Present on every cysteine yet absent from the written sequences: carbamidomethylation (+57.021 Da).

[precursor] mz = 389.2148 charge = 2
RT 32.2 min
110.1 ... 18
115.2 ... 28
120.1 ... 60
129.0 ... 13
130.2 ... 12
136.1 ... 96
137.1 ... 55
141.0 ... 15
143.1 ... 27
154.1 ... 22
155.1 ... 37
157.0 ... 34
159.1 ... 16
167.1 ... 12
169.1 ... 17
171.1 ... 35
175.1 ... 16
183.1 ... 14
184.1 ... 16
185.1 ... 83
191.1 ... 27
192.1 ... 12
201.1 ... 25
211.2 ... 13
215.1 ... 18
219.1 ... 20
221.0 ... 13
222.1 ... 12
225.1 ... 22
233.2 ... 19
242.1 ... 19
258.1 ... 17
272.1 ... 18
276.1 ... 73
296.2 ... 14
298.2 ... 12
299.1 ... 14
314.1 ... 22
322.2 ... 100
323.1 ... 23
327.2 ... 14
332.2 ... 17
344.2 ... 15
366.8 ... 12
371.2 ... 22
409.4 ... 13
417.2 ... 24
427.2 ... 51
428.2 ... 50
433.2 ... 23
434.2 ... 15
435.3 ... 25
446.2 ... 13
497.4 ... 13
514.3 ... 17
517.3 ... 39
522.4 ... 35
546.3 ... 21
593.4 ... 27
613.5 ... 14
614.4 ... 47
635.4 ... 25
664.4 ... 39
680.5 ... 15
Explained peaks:
- y1 or b2, 185.1
- y4, 522.4
- y5 or b6, 593.4
- y2, 314.1
- H immonium, 110.1
- b4, 327.2
- y2-H2O, 296.2
- b2-H2O or y1-H2O, 167.1
Plausible peptides:
* AIAAHER[Label:13C(6)15N(4)] 0.65
* something else 0.35
Precursor neutral mass: 776.415 Da

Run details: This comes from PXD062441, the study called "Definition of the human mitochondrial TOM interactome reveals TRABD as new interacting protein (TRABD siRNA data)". Origin (species): Homo sapiens. Sample details: strain: HEK293 Flp-In T-REx; material: whole cell lysate; medium: SILAC DMEM high glucose with 10% dialyzed FBS; time: 72 h after siRNA transfection; silac mix: TRABD siRNA versus non-targeting siRNA. Cleaved with trypsin. MS/MS on Orbitrap Ascend, fragmentation by HCD. Expect fragment mass errors of up to 0.5 m/z.